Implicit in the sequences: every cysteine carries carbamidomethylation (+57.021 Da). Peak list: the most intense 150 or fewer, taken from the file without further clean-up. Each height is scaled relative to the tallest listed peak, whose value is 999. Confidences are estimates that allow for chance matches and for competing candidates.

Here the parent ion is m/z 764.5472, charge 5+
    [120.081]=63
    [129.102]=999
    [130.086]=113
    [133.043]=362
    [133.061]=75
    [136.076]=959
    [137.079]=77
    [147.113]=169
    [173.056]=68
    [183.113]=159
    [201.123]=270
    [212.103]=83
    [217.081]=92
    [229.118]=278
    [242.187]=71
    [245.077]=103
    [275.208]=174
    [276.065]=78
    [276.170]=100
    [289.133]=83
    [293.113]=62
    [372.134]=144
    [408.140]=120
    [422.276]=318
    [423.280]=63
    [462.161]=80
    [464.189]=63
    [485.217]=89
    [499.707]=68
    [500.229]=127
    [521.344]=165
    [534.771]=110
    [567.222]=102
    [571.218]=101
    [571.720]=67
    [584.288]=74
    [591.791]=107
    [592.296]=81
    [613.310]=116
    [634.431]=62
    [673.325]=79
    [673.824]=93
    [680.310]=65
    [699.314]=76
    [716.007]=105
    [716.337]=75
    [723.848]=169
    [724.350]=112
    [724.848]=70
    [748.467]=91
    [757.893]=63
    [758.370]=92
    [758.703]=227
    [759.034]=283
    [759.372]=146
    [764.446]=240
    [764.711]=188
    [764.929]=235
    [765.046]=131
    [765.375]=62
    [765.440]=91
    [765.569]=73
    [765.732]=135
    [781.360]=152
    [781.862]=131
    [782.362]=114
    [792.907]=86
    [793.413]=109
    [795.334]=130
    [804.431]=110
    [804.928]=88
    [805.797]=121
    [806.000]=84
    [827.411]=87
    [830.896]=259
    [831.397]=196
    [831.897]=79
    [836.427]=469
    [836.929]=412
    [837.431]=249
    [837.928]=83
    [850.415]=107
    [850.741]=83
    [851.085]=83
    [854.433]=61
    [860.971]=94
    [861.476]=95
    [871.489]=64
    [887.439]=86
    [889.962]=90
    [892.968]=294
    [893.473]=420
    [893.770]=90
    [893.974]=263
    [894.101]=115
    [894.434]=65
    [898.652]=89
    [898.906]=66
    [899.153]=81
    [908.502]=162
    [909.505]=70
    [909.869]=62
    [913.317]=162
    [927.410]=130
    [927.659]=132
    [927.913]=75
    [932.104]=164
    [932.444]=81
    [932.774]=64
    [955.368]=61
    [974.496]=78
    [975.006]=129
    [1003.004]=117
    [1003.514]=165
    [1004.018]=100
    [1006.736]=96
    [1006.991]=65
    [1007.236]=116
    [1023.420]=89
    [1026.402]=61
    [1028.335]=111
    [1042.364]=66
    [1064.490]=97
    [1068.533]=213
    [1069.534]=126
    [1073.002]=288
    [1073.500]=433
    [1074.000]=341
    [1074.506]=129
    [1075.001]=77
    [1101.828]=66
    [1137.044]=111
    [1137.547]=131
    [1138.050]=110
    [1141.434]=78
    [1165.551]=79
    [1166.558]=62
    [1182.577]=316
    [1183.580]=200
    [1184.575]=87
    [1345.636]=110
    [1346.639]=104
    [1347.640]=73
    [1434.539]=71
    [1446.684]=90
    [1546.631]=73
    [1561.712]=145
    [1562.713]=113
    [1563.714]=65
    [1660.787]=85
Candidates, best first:
1. LDCKYDCADEYIKPNCIVDTYNCCNLVFKK - confident, 99%
Theoretical neutral mass: 3817.6918 Da
Precursor mass error: +2.0 ppm
Intensity explained: 61%
Cleavages seen: 23 of 29
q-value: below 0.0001
Measured neutral mass: 3817.700 Da
Annotation:
y1-H2O	129.102
Imm-Y	136.076
y17^2 M+1	1073.500
Imm-C(cam)	133.043
y17^2 M+2	1074.000
y3	422.276
y9	1182.577
y17^2	1073.002
y18^3 M+2	759.034
b2	229.118
a2	201.123
y13^2	830.896
y18^3 M+1	758.703
y8	1068.533
y9 M+1	1183.580
y13^2 M+1	831.397
y2	275.208
y11^2	723.848
y1	147.113
y4	521.344
y7	908.502
y12^2	781.360
y18^3 M+3	759.372
y12	1561.712
int(PNC)	372.134
y18^2 M+1	1137.547
y12^2 M+1	781.862
b6	795.334
y17^2 M+3	1074.506
int(KPNC)	500.229
y8 M+1	1069.534
int(DEY)	408.140
y12^2 M+2	782.362
y12 M+1	1562.713
y1-NH3	130.086
y11^2 M+1	724.350
y18^2	1137.044
y8^2	534.771
y18^2 M+2	1138.050
y10	1345.636
y20^3	850.415
y9^2	591.791
y10 M+1	1346.639
int(DE)	245.077
int(DCKY)	567.222
b9^2	571.218
int(FK)	276.170
y17-NH3^2	1064.490
y10^2 M+1	673.824
y18^3	758.370
int(DT)	217.081
y6	748.467
y11	1446.684
int(PNCI)	485.217
b16^2	1023.420
y9 M+2	1184.575
y14^2	887.439
y13	1660.787
int(PN)	212.103
int(CK)	289.133
y9^2 M+1	592.296
y13^2 M+2	831.897
y10^2	673.325
y9-NH3	1165.551
int(DC)	276.065
b9	1141.434
Imm-Y M+1	137.079
int(PNCIVD)	699.314
int(PNCIV)	584.288
y10 M+2	1347.640
b12	1546.631
int(IK)	242.187
y7 M+1	909.505
y11^2 M+2	724.848
b9^2 M+1	571.720
b5	680.310
y12 M+2	1563.714
Imm-F	120.081
y3 M+1	423.280
y5	634.431
y9-NH3 M+1	1166.558
int(EY)	293.113
b8	1026.402
b7	955.368

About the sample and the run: The protease here was trypsin. The fragmentation method was HCD, and the measurements were made on Orbitrap Exploris 480.